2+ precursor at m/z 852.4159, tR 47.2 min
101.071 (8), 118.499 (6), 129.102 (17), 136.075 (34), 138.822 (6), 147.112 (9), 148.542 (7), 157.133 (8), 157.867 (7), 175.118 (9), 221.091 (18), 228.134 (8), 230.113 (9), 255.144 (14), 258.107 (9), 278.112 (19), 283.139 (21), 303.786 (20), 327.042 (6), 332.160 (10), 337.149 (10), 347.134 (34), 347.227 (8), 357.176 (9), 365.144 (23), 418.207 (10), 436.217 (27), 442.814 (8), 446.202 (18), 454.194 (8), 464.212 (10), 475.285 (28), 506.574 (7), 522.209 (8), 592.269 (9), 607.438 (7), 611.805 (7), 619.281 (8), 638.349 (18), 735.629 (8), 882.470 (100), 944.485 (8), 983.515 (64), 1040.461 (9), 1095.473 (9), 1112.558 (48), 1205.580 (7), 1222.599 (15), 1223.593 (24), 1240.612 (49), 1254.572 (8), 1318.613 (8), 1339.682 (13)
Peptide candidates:
1) YGGSVQETPFYGATVK: 0.99
Elemental formula: C78H114N18O25 | Calculated monoisotopic mass: 1702.8203 Da | Error: -1.8 ppm | Matched intensity: 74% | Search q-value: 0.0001 | Neutral mass: 1702.817 Da | Stretches of unproven order: Y1-G2, P9-F10, G12-A13, T14-V15
What each peak is: y1 (147.112), y3 (347.227), y5 (475.285), y6 (638.349), y8 (882.470), y9 (983.515), y10 (1112.558), y11 (1240.612), y12 (1339.682), b2 (221.091), b3 (278.112), b4 (365.144), b5 (464.212), b6 (592.269), y1-H2O (129.102), y11-H2O (1222.599), y11-NH3 (1223.593), y11-H2O(2+) (611.805), b4-H2O (347.134), b5-H2O (446.202), a4 (337.149), a5 (436.217), int VQ (228.134), int GAT (230.113), int QE (258.107), int VQE (357.176), Q immonium (101.071), Y immonium (136.075)

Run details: The sample analysed here came from Actinia fragacea. Experimental condition: material: nematocysts; extract: SDT buffer protein extract, trypsin digest. The peptides come from proteins digested with trypsin. What were the spectra measured on? Q Exactive HF.